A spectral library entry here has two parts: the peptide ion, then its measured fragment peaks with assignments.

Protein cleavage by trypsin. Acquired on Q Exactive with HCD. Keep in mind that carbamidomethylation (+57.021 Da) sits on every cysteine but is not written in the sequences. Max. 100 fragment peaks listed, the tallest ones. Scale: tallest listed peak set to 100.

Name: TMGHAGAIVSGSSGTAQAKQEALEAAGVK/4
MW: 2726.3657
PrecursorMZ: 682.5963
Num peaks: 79
120.081 3
129.102 14 y1-H2O
130.066 14
136.076 4
145.061 3 int(SG)
147.113 9 y1
157.097 2 int(GV)
157.133 2
169.134 3
170.060 3
175.119 3
178.054 4
185.165 2
186.088 3
199.182 2
200.103 3 int(AQ)
214.083 3
246.157 3
260.042 4
261.156 3
274.188 3
299.099 3
301.114 2
303.203 9 y3
356.187 18
370.182 10 b8++
373.698 8
374.244 8 y4
405.719 9
419.718 5 b9++
427.181 4 b4
445.275 14 y5
471.075 3
482.738 3 b11-H2O++
498.218 10 b5
499.290 3
503.265 4
547.624 3
550.268 11
560.281 27
574.320 12 y6
590.293 9
598.280 5 b14-H2O++
608.261 9 b7-H2O
626.275 50 b7
629.279 3
638.295 3
659.345 11
671.872 4 y13++
687.403 10 y7
707.386 5 y14++
707.889 9 y14++ iso1
711.358 11 a8
721.352 14 b8-H2O
722.343 4
725.343 9
739.358 100 b8
757.907 9 y15++
758.438 19 y8
777.916 4 y16-NH3++
786.428 35 y16++
820.939 10 y17-H2O++
821.422 4 y17-NH3++
822.411 9
829.943 30 y17++
838.425 31 b9
864.437 9 y18-H2O++
873.457 24 y18++
887.488 15 y9
892.964 11 y19-H2O++
901.969 35 y19++
927.474 9
933.481 13
936.478 29 y20-H2O++
945.487 72 y20++
995.012 11 y21++
1015.551 17 y10
1143.636 11 y11
1214.679 12 y12
How sure: 0.99